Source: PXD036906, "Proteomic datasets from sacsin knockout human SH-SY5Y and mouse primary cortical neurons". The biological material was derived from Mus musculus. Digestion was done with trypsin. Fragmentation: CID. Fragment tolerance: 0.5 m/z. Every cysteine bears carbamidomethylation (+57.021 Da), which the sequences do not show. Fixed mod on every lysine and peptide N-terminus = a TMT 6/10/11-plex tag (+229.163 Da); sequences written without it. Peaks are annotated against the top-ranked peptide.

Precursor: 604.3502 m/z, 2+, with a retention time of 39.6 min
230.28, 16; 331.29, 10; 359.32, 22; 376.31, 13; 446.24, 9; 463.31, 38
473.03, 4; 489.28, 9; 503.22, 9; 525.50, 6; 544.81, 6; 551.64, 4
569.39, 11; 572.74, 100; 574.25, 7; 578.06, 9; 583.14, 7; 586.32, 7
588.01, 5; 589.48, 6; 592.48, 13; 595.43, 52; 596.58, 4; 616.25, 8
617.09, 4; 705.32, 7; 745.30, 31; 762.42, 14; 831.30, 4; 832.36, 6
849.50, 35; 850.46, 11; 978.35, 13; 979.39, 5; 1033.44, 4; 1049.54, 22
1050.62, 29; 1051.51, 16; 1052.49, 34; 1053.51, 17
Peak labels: 595.43 is precursor-H2O(2+) | 463.31 is y2 | 849.50 is y6 | 745.30 is b5 | 359.32 is b1 or y1-NH3 | 762.42 is y5 | 592.48 is y3 | 376.31 is y1 | 850.46 is y6 13C | 331.29 is a1 | 446.24 is b2 | 503.22 is b3 | 616.25 is b4 | 705.32 is y4 | 574.25 is y3-H2O | 617.09 is b4 13C
Peptide: ESGLESK (confidence 0.99)
Mods: only the fixed ones
Elemental formula: C46[13C]8H92N10[15N]2O18
Error: -0.3 ppm
Intensity explained: 45%
Cleavages seen: 6 of 6
Taxon: Mus musculus
Neutral mass: 1206.686 Da
Order not shown by the fragments: none